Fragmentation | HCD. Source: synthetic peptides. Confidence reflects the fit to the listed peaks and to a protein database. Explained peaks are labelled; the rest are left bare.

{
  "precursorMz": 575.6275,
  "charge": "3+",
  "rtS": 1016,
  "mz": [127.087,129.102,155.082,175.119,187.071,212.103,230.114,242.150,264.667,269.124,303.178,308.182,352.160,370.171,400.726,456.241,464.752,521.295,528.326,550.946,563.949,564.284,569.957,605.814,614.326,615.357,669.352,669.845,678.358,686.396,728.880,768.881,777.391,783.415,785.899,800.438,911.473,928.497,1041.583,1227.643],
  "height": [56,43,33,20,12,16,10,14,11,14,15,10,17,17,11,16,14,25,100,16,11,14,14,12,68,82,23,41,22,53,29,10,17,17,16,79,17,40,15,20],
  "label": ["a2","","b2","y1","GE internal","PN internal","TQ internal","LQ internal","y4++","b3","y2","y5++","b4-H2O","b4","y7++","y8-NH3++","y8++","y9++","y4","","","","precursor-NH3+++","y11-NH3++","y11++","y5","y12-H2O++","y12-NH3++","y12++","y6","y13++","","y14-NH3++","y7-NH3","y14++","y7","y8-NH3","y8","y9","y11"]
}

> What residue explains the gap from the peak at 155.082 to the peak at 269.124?
The gap comes to 114.042. The residue that fits is asparagine (N), residue mass 114.043.

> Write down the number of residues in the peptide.
16 amino acid residues.

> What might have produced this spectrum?
  GPNTQGELQNASPKQR, high, 99%

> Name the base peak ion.
The peak at m/z 528.326 is the ion y4, which here means the last 4 residues (PKQR), charge 1+.